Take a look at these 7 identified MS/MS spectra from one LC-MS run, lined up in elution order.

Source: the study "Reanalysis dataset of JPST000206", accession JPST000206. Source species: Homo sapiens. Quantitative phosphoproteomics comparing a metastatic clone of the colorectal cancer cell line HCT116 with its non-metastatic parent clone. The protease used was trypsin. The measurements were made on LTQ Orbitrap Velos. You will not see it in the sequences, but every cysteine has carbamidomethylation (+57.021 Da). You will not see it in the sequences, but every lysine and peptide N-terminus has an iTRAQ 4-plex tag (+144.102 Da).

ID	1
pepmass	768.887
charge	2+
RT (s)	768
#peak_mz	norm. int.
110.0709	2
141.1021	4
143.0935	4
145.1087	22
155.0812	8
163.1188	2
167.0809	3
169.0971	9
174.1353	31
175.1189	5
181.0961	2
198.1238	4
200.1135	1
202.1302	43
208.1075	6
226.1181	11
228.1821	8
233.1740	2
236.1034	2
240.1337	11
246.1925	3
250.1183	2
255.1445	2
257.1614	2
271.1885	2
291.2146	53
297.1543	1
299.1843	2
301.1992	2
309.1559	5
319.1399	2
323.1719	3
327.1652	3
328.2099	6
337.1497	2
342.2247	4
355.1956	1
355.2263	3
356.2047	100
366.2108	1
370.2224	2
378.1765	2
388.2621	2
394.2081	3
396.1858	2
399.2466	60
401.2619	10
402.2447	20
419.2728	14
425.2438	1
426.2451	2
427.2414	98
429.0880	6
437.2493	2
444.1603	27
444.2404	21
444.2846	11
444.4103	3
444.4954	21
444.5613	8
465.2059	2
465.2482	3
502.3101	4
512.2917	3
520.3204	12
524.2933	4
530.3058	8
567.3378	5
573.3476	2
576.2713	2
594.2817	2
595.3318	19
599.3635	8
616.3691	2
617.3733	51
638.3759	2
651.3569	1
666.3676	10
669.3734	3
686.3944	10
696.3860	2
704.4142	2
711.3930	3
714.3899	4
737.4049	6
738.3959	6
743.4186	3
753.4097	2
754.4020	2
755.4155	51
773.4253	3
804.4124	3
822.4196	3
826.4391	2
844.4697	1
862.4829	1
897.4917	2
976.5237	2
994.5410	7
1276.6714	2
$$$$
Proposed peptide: GPGAPAASS(ph)PTQK (strong); GPGAPAAS(ph)SPTQK (very weak)
Same sequence; the site is what is uncertain.
Cleavages seen: 11 of 12
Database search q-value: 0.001
Observed mass: 1535.759 Da
Peak labels for the first candidate: [(141.10, "int. AP-CO"), (145.11, "cleaved tag"), (155.08, "int. PG"), (169.10, "int. AP"), (174.14, "a1"), (202.13, "b1"), (226.12, "int. PGA"), (240.13, "int. APA"), (271.19, "a2"), (291.21, "y1"), (297.15, "int. GAPA"), (299.18, "b2"), (309.16, "int. PTQ-H2O"), (323.17, "int. PGAP"), (327.17, "int. PTQ"), (328.21, "a3"), (356.20, "b3"), (394.21, "int. PGAPA"), (399.25, "a4"), (401.26, "y2-H2O"), (402.24, "y2-NH3"), (419.27, "y2"), (427.24, "b4"), (465.25, "int. PGAPAA"), (502.31, "y3-H2O"), (520.32, "y3"), (524.29, "b5"), (567.34, "a6"), (595.33, "b6"), (599.36, "y4-H2O"), (617.37, "y4"), (638.38, "a7"), (666.37, "b7"), (686.39, "y5-H3PO4"), (773.43, "y6-H3PO4"), (822.42, "b9-H3PO4"), (844.47, "y7-H3PO4")]

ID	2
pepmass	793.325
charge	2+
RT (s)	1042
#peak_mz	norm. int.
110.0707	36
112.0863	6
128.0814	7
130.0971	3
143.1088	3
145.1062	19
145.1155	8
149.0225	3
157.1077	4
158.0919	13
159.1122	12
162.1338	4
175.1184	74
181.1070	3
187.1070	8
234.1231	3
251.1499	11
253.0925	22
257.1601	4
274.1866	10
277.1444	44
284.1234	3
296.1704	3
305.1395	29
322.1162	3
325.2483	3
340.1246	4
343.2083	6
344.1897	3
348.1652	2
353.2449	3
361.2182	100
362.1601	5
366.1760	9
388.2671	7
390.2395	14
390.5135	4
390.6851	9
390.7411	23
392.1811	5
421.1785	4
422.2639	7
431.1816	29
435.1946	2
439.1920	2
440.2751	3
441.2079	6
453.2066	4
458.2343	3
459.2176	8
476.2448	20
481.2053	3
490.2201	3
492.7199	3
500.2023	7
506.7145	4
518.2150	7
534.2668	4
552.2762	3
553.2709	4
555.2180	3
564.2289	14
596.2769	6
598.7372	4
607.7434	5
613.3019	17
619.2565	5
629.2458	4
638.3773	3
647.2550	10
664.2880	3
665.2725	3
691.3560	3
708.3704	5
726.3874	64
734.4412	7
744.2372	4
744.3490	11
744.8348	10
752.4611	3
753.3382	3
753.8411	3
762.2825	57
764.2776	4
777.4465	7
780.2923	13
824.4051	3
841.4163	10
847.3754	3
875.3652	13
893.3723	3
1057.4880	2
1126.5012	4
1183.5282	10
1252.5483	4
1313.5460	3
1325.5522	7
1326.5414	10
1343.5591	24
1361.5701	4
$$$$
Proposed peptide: CGS(ph)SEDLHDSVR (strong)
Cleavages seen: 10 of 11
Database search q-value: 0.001
Observed mass: 1584.635 Da
Peak labels: [(110.07, "immonium H"), (112.09, "immonium R-NH3"), (145.11, "cleaved tag"), (157.11, "y1-H2O"), (158.09, "y1-NH3"), (159.11, "int. SV-CO"), (175.12, "y1"), (187.11, "int. SV"), (251.15, "int. LH"), (253.09, "int. HD"), (257.16, "y2-NH3"), (274.19, "y2"), (277.14, "a1"), (305.14, "b1"), (322.12, "int. HDS-H2O"), (340.12, "int. HDS"), (343.21, "y3-H2O"), (344.19, "y3-NH3"), (361.22, "y3"), (362.16, "b2"), (366.18, "int. DLH"), (431.18, "b3-H3PO4"), (439.19, "int. HDSV"), (453.21, "int. LHDS"), (458.23, "y4-H2O"), (459.22, "y4-NH3"), (476.24, "y4"), (481.21, "int. DLHD"), (506.71, "b8-H3PO4^2"), (518.22, "b4-H3PO4"), (564.23, "b9-H3PO4^2"), (596.28, "y5-NH3"), (607.74, "b10-H3PO4^2"), (613.30, "y5"), (647.26, "b5-H3PO4"), (708.37, "y6-H2O"), (726.39, "y6"), (762.28, "b6-H3PO4"), (841.42, "y7"), (875.37, "b7-H3PO4"), (1057.49, "y9"), (1126.50, "y10-H3PO4"), (1183.53, "y11-H3PO4"), (1313.55, "b11-H3PO4")]

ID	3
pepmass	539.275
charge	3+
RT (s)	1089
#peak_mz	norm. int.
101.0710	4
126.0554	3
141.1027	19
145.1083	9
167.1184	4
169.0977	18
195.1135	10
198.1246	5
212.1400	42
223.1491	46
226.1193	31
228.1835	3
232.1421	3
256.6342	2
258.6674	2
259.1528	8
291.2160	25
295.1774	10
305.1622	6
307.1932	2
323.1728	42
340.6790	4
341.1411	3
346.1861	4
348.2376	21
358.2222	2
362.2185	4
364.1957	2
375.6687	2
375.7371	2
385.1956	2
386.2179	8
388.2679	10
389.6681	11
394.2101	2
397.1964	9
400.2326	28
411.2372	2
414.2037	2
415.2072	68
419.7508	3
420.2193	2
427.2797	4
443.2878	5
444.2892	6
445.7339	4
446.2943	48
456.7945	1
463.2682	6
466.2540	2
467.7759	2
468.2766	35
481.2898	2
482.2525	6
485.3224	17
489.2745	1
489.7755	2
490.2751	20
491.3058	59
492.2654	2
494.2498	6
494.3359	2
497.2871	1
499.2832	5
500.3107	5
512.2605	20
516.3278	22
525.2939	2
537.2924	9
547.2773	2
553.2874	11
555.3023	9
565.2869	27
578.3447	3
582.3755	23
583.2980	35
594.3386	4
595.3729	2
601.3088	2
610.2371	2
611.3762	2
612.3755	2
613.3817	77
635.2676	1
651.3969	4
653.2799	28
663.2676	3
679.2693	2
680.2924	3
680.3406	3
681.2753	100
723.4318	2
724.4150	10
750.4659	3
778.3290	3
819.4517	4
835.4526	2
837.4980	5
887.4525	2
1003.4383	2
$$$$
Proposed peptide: NSS(ph)PAPPQPAPGK (strong)
Cleavages seen: 10 of 12
Observed mass: 1614.803 Da
Peak labels: [(101.07, "immonium Q"), (141.10, "int. PA-CO"), (145.11, "cleaved tag"), (167.12, "int. PP-CO"), (169.10, "int. PA"), (195.11, "int. PP"), (198.12, "int. PQ-CO"), (223.15, "y3^2"), (226.12, "int. PQ"), (258.67, "y4^2"), (259.15, "b1"), (291.22, "y1"), (307.19, "y5^2"), (323.17, "int. PPQ"), (346.19, "b2"), (348.24, "y2"), (394.21, "int. APPQ"), (411.24, "y7-NH3^2"), (415.21, "b3-H3PO4"), (419.75, "y7^2"), (420.22, "int. PPQP"), (427.28, "y3-H2O"), (468.28, "y8^2"), (512.26, "b4-H3PO4"), (516.33, "y4"), (583.30, "b5-H3PO4"), (610.24, "b4"), (613.38, "y5"), (653.28, "a5"), (663.27, "b5-H2O"), (681.28, "b5"), (724.42, "y6-NH3"), (778.33, "b6"), (1003.44, "b8")]

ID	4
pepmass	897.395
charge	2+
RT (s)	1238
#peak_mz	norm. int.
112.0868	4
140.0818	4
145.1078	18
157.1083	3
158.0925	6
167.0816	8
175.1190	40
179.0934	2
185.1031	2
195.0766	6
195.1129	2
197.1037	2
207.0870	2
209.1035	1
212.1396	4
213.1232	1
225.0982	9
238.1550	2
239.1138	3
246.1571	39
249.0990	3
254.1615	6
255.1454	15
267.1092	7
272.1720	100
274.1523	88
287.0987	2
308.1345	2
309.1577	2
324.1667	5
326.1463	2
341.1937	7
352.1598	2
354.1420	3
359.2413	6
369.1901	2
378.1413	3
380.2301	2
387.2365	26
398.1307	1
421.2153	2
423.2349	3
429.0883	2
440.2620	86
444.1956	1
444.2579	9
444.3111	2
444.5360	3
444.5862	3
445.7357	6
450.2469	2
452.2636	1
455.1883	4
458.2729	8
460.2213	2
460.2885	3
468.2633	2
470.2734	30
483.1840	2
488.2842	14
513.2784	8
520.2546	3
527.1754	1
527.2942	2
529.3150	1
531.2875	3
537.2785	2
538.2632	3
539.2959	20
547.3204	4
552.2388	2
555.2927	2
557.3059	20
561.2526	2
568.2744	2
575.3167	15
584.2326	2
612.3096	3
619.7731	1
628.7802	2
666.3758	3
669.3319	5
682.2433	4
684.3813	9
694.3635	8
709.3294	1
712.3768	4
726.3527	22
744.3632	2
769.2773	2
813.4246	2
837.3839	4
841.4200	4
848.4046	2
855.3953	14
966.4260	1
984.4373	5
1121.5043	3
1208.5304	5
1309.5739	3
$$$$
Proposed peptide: EITSHEEGGGDVS(ph)PR (very strong)
Cleavages seen: 9 of 14
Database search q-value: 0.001
Observed mass: 1792.775 Da
Peak labels: [(112.09, "immonium R-NH3"), (145.11, "cleaved tag"), (157.11, "y1-H2O"), (158.09, "y1-NH3"), (175.12, "y1"), (197.10, "int. SH-CO"), (207.09, "int. SH-H2O"), (225.10, "int. SH"), (239.11, "int. HE-CO"), (246.16, "a1"), (249.10, "int. HE-H2O"), (254.16, "y2-H2O"), (255.15, "y2-NH3"), (267.11, "int. HE"), (272.17, "y2"), (274.15, "b1"), (287.10, "int. GGGD"), (308.13, "int. TSH-H2O"), (326.15, "int. TSH"), (341.19, "y3-H3PO4"), (354.14, "int. SHE"), (359.24, "a2"), (387.24, "b2"), (440.26, "y4-H3PO4"), (455.19, "int. TSHE"), (460.29, "a3"), (470.27, "b3-H2O"), (483.18, "int. SHEE"), (488.28, "b3"), (547.32, "a4"), (555.29, "y5-H3PO4"), (557.31, "b4-H2O"), (561.25, "y11-H3PO4^2"), (575.32, "b4"), (612.31, "y6-H3PO4"), (619.77, "b11-H2O^2"), (628.78, "b11^2"), (669.33, "y7-H3PO4"), (684.38, "a5"), (694.36, "b5-H2O"), (712.38, "b5"), (726.35, "y8-H3PO4"), (813.42, "a6"), (841.42, "b6"), (848.40, "prec-H3PO4^2"), (855.40, "y9-H3PO4"), (984.44, "y10-H3PO4"), (1121.50, "y11-H3PO4"), (1208.53, "y12-H3PO4"), (1309.57, "y13-H3PO4")]

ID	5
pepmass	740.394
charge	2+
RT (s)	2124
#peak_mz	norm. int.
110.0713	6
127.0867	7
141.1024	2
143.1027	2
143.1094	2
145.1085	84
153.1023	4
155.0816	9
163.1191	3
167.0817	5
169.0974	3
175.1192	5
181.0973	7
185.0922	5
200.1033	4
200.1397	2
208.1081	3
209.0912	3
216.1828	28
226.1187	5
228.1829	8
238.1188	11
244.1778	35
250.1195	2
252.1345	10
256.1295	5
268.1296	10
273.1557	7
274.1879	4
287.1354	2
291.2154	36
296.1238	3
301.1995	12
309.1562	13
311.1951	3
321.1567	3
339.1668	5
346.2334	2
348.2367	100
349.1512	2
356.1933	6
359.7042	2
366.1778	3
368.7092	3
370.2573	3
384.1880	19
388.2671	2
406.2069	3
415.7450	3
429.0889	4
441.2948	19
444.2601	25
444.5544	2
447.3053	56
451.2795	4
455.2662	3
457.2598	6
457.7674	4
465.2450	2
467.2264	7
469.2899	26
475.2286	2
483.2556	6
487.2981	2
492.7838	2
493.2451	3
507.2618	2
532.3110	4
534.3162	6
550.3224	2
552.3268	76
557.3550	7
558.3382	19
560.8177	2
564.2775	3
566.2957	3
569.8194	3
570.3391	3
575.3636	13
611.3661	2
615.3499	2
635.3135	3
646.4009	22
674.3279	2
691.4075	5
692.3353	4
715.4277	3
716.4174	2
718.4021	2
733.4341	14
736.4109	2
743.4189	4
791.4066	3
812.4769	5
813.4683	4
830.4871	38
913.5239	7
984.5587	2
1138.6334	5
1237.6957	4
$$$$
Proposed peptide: VGPAT(ph)PSAQVGK (very strong)
Cleavages seen: 10 of 11
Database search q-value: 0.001
Observed mass: 1478.773 Da
Peak labels: [(127.09, "int. GP-CO"), (141.10, "int. PA-CO"), (145.11, "cleaved tag"), (155.08, "int. GP"), (167.08, "int. PS-H2O"), (169.10, "int. PA"), (185.09, "int. PS"), (200.10, "int. AQ"), (216.18, "a1"), (226.12, "int. GPA"), (238.12, "int. PSA-H2O"), (244.18, "b1"), (256.13, "int. PSA"), (274.19, "y1-NH3"), (287.14, "int. SAQ"), (291.22, "y1"), (301.20, "b2"), (348.24, "y2"), (356.19, "int. AQVG"), (370.26, "a3"), (384.19, "int. PSAQ"), (415.75, "y7^2"), (441.29, "a4"), (447.31, "y3"), (451.28, "b4-H2O"), (469.29, "b4"), (483.26, "int. PSAQV"), (492.78, "y9-H3PO4^2"), (552.33, "b5-H3PO4"), (557.36, "y4-H2O"), (558.34, "y4-NH3"), (569.82, "y11-H3PO4^2"), (575.36, "y4"), (646.40, "y5"), (691.41, "prec-H3PO4^2"), (715.43, "y6-H2O"), (733.43, "y6"), (736.41, "b7-H3PO4"), (812.48, "y7-H2O"), (813.47, "y7-H2O M+1"), (830.49, "y7"), (913.52, "y8-H3PO4"), (984.56, "y9-H3PO4"), (1138.63, "y11-H3PO4")]

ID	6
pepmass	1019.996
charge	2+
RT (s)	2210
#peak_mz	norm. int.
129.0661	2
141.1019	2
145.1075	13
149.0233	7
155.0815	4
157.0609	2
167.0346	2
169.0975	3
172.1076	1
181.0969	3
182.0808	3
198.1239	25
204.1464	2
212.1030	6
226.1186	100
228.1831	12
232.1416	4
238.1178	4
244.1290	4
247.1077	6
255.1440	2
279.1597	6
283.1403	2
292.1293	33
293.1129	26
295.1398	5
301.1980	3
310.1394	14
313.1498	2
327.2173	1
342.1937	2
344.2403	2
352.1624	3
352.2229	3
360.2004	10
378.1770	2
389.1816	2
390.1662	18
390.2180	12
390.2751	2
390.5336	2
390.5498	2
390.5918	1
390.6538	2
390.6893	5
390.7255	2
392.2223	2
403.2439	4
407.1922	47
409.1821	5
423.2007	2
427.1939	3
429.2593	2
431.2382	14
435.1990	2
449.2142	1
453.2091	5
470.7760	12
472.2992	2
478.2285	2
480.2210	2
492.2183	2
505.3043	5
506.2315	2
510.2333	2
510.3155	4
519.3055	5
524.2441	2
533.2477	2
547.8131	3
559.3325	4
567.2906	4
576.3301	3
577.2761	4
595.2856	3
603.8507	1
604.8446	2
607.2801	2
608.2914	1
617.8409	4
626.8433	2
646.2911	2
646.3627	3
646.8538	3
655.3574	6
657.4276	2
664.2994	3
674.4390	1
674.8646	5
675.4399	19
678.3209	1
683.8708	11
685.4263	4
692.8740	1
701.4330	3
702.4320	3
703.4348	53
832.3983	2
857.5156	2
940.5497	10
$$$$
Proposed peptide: SQAKPGT(ph)PGGTGGPAPQY (very strong)
Cleavages seen: 9 of 17
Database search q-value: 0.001
Observed mass: 2037.977 Da
Peak labels: [(145.11, "cleaved tag"), (182.08, "y1"), (204.15, "a1"), (212.10, "int. PGG"), (226.12, "int. GPA"), (232.14, "b1"), (283.14, "int. GGPA"), (292.13, "y2-H2O"), (293.11, "y2-NH3"), (310.14, "y2"), (313.15, "int. PGGT"), (342.19, "b2-H2O"), (360.20, "b2"), (389.18, "y3-H2O"), (390.17, "y3-NH3"), (403.24, "a3"), (407.19, "y3"), (427.19, "int. PGGTGG"), (431.24, "b3"), (472.30, "int. QAK"), (478.23, "y4"), (547.81, "b9-H3PO4^2"), (576.33, "b10-H3PO4^2"), (608.29, "int. KPGT(ph)"), (626.84, "b11-H3PO4^2"), (655.36, "b12-H3PO4^2"), (675.44, "a4"), (683.87, "b13-H3PO4^2"), (685.43, "b4-H2O"), (703.43, "b4"), (857.52, "b6"), (940.55, "b7-H3PO4")]

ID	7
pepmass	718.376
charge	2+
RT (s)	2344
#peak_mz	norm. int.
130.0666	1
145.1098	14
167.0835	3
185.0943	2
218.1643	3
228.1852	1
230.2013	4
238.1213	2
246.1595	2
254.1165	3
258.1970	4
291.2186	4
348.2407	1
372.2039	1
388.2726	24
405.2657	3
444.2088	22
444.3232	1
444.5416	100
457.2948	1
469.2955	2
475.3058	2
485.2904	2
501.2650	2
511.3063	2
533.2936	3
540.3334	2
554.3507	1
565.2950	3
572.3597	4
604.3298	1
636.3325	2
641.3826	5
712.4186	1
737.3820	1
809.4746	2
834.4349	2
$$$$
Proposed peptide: LPSSPAS(ph)PSPK (strong)
Cleavages seen: 5 of 10
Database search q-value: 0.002
Observed mass: 1434.737 Da
Peak labels: [(145.11, "cleaved tag"), (230.20, "a1"), (258.20, "b1"), (291.22, "y1"), (388.27, "y2"), (457.29, "y3-H2O"), (475.31, "y3"), (511.31, "b4-H2O"), (554.35, "y4-H2O"), (572.36, "y4"), (641.38, "y5-H3PO4"), (712.42, "y6-H3PO4"), (809.47, "y7-H3PO4")]